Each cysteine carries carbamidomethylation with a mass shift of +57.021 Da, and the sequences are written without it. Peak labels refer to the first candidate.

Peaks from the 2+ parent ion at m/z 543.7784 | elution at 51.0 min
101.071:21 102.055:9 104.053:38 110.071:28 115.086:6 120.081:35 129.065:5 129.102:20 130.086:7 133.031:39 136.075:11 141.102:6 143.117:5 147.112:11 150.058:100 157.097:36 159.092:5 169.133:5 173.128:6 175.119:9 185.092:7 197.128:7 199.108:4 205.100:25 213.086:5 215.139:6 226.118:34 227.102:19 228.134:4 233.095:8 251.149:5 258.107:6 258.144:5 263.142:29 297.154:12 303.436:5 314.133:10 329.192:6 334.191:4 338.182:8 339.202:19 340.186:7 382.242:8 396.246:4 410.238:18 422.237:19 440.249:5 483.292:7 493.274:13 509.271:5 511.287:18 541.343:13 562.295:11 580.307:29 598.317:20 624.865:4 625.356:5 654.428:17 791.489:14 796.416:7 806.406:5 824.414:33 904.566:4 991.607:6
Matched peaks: 150.058 y(1), 263.142 y(2), 297.154 b(3), 410.238 b(4), 511.287 b(5), 598.317 b(6), 824.414 b(8), 493.274 b(5)-H2O, 580.307 b(6)-H2O, 806.406 b(8)-H2O, 141.102 a(2), 382.242 a(4), 483.292 a(5), 796.416 a(8), 314.133 internal SPE, 339.202 internal PQL, 340.186 internal PEL, 440.249 internal PQLT, 101.071 Imm-Q, 102.055 Imm-E, 104.053 Imm-M
Call: APQLTSPELM (0.99)
Calculated monoisotopic mass: 1085.5427 Da | Mass error: -0.4 ppm | Observed mass: 1085.542 Da | Order taken from the database: A1-Q3, P7-E8

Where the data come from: Protease for the digest: trypsin. Acquisition was done on Q Exactive HF-X.